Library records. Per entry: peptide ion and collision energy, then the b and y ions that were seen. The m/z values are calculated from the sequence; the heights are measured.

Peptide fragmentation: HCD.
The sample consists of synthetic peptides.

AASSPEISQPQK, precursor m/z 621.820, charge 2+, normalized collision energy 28
143.0815,266 "b2"
147.1128,148 "y1"
230.1135,93 "b3"
317.1456,61 "b4"
372.2242,275 "y3"
463.7507,999 "y8 2+"
507.2667,148 "y9 2+"
543.2409,37 "b6"
587.3148,233 "y5"
700.3988,84 "y6"
829.4414,72 "y7"
926.4942,817 "y8"
1013.5262,107 "y9"
1100.5582,158 "y10"

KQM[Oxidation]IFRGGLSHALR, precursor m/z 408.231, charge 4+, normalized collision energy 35
175.1190,522 "y1"
180.1237,6 "y3 2+"
195.1152,16 "y5 3+"
248.6532,372 "y4 2+"
257.1608,26 "b2"
274.1548,5 "b6 3+"
288.2030,300 "y2"
292.1692,148 "y5 2+"
322.8579,9 "y9 3+"
348.7112,15 "y6 2+"
359.2401,999 "y3"
371.8807,53 "y10 3+"
377.2219,13 "y7 2+"
405.7327,70 "y8 2+"
409.5754,56 "y11 3+"
410.7285,7 "b6 2+"
448.2398,13 "b12 3+"
458.5872,23 "y12 3+"
467.7500,45 "b8 2+"
483.7832,60 "y9 2+"
496.2990,226 "y4"
517.2803,21 "b4"
524.2921,35 "b9 2+"
557.3174,206 "y10 2+"
567.8080,53 "b10 2+"
583.3311,115 "y5"
613.8594,192 "y11 2+"
687.3771,16 "y12 2+"
696.4152,8 "y6"
753.4366,11 "y7"
810.4581,53 "y8"
966.5591,5 "y9"

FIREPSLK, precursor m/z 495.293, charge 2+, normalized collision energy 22
147.1128,747 "y1"
260.1969,165 "y2"
261.1598,53 "b2"
347.2289,23 "y3"
365.2163,22 "y6 2+"
365.6978,54 "b6 2+"
417.2609,50 "b3"
421.7584,60 "y7 2+"
422.2398,59 "b7 2+"
444.2816,919 "y4"
546.3035,987 "b4"
573.3243,32 "y5"
729.4254,168 "y6"
730.3882,354 "b6"
843.4723,999 "b7"